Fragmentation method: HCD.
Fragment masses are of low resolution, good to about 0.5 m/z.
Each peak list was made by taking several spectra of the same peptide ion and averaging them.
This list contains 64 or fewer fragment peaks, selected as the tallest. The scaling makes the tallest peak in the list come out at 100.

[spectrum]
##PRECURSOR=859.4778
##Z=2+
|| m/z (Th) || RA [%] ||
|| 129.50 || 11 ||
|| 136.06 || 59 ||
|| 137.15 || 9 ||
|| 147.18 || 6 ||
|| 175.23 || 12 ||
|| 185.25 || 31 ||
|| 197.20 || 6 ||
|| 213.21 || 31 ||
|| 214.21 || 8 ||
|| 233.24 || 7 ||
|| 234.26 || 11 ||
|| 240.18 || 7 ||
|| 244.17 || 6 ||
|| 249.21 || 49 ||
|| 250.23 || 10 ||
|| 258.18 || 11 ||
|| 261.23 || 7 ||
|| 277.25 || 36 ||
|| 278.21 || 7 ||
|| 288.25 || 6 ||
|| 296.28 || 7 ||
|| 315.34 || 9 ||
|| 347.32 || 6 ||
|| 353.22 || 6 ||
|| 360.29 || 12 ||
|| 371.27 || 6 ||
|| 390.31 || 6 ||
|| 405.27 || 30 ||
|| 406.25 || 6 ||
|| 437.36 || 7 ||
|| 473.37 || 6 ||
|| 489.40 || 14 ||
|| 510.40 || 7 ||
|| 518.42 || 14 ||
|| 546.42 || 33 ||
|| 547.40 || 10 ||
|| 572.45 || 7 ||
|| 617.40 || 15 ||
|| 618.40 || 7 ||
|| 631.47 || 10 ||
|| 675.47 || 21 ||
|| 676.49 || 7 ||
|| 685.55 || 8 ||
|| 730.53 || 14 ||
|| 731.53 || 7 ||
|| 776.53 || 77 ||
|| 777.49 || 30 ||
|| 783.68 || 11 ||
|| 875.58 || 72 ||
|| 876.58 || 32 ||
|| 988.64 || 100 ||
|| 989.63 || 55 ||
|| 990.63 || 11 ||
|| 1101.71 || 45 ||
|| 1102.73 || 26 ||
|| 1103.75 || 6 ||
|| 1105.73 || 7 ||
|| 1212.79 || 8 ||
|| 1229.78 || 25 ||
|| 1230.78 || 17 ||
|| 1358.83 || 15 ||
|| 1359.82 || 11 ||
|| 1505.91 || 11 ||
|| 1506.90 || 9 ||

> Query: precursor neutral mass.
From (m/z − 1.00728) × 2 we get 1716.941 Da.

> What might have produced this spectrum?
VLFEQILVTEGNSLR
Confidence in the match: 99%

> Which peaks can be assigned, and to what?
175.23  y(1)
185.25  a(2)
213.21  b(2)
288.25  y(2)
360.29  b(3)
489.40  y(4) or b(4)
546.42  y(5)
547.40  y(5) iso1
617.40  b(5)
618.40  b(5) iso1
675.47  y(6)
676.49  y(6) iso1
730.53  b(6)
731.53  b(6) iso1
776.53  y(7)
777.49  y(7) iso1
875.58  y(8)
876.58  y(8) iso1
988.64  y(9)
989.63  y(9) iso1
1101.71  y(10)
1102.73  y(10) iso1
1229.78  y(11) or b(11)
1358.83  y(12)
1359.82  y(12) iso1
1505.91  y(13)
1506.90  y(13) iso1

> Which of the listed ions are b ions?
b2, b3, b5 and b6.

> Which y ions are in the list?
y1, y2, y5, y6, y7, y8, y9, y10, y12 and y13.

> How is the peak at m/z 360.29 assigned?
The peak at m/z 360.29 comes from b(3), that is, the first 3 residues (VLF), charge 1+.